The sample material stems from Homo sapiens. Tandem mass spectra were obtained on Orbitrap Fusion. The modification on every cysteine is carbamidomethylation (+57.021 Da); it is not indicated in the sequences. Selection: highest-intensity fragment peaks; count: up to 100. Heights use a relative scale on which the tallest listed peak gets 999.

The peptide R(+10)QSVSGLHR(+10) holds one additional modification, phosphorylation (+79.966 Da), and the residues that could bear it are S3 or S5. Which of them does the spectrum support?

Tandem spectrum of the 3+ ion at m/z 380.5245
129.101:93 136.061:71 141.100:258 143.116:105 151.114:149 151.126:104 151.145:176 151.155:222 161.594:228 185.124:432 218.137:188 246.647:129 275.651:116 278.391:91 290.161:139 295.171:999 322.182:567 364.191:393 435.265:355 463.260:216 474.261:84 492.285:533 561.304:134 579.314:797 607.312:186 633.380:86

The modification is assigned to S3: R(+10)QS(ph)VSGLHR(+10). Modification at S3 explains y5^2 at 290.161 and y5 at 579.314; modification at S5 does not.

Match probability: 99%
Assigned peaks: y1 at 185.124 | y2 at 322.182 | y2^2 at 161.594 | y3 at 435.265 | y3^2 at 218.137 | y4 at 492.285 | y4^2 at 246.647 | y5 at 579.314 | y5^2 at 290.161 | b2 at 295.171 | y5-18 at 561.304 | b3-98 at 364.191 | b4-98 at 463.260 | b5-98^2 at 275.651 | b6-98 at 607.312